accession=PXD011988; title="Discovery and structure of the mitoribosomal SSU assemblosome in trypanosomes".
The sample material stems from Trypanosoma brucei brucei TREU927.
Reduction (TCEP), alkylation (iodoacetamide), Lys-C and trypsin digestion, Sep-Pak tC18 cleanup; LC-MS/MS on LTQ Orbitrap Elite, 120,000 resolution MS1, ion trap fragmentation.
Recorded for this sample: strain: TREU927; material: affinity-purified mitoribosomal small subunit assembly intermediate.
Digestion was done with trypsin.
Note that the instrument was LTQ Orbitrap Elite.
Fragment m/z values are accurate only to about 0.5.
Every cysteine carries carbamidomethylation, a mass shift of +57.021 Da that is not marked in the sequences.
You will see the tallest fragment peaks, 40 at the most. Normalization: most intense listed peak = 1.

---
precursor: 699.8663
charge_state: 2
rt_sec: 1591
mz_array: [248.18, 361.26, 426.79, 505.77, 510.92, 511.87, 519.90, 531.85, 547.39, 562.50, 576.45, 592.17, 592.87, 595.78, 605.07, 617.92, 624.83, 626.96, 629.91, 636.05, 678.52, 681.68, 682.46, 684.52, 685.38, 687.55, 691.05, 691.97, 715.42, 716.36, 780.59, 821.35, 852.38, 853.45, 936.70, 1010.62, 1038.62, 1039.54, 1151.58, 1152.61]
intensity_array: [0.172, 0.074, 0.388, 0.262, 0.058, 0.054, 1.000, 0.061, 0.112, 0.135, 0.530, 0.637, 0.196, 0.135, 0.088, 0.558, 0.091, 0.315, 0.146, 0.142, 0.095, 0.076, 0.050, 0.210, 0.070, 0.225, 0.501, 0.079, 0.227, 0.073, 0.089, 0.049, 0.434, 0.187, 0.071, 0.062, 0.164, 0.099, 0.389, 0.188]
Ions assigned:
- y2, 248.18
- y3, 361.26
- y4, 547.39
- y5, 684.52
- b6, 715.42
- b7, 852.38
- b7^2+, 426.79
- b8, 1038.62
- b8^2+, 519.90
- b9, 1151.58
- b9^2+, 576.45
- b10^2+, 626.96
- a8, 1010.62
- precursor-H2O^2+, 691.05
- y5 13C, 685.38
- b6 13C, 716.36
- b7 13C, 853.45
- b8 13C, 1039.54
- b9 13C, 1152.61
Ranking:
- RGVSWEHWITK (almost certain)
Modified residues: none
Elemental formula: C65H95N19O16
Monoisotopic mass: 1397.7204 Da
Explained intensity: 61%
Cleavages seen: 5 of 10
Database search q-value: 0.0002
Taxon: Trypanosoma brucei